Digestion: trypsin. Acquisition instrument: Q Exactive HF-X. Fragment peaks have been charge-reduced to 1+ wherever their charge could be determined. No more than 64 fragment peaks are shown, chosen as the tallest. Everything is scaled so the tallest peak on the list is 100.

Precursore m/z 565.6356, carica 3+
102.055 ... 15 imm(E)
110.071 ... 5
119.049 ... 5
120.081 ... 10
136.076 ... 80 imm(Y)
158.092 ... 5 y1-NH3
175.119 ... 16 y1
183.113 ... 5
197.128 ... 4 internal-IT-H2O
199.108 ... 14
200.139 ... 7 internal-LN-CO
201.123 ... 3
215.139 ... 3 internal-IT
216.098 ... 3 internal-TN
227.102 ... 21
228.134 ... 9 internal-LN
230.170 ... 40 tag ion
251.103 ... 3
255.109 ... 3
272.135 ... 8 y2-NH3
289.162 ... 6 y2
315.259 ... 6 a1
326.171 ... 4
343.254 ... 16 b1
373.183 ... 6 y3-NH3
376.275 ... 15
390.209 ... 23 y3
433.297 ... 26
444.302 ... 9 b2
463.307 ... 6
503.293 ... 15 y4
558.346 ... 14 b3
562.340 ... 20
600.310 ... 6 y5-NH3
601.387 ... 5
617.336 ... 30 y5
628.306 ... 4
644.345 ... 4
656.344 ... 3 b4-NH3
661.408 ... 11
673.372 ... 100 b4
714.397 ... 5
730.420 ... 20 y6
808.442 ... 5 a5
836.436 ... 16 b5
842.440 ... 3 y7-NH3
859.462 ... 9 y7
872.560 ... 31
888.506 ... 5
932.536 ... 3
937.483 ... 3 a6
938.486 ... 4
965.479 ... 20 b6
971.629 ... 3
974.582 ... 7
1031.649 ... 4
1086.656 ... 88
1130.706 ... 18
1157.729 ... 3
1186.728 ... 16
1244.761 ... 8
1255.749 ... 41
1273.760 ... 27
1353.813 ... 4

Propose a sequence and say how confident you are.
(+229.16)-LTNDYELNITNR (prob. 99%)

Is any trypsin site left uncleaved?
Missed sites: 0.